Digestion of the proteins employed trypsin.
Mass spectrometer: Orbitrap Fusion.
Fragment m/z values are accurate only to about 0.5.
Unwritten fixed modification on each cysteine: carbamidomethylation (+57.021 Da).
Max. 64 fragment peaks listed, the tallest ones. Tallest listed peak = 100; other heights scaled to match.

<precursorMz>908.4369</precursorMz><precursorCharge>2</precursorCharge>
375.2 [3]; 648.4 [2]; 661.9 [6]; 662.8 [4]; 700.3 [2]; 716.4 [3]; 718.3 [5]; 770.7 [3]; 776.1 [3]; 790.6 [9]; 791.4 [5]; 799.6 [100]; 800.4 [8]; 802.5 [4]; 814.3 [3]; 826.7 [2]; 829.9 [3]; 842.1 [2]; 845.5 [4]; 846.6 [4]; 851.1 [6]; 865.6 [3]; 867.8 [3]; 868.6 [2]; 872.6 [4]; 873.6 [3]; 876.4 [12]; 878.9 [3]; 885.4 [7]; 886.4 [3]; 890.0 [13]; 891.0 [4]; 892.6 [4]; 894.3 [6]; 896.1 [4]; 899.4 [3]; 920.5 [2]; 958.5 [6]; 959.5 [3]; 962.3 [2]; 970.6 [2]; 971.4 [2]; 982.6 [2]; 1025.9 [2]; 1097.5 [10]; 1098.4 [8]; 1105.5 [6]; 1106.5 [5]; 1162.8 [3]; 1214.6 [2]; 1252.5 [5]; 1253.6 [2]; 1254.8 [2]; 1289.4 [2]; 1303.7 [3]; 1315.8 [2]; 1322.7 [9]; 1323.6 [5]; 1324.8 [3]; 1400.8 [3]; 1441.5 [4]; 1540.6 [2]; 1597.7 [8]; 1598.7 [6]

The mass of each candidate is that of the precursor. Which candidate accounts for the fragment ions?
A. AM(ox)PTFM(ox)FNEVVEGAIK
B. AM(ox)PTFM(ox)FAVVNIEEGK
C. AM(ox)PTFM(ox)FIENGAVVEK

Which one? C, AM(ox)PTFM(ox)FIENGAVVEK. Count of matched b and y ions: 7 for A, 7 for B and 14 for C.

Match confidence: confident
Fragment matches:
375.2 y3
700.3 y12 2+
716.4 y7
790.6 y14-H2O 2+
799.6 y14 2+
899.4 precursor-H2O 2+
958.5 y9
959.5 y9 isotope
971.4 b8
1105.5 y10
1252.5 y11
1441.5 b13
1540.6 b14
1597.7 y14
1598.7 y14 isotope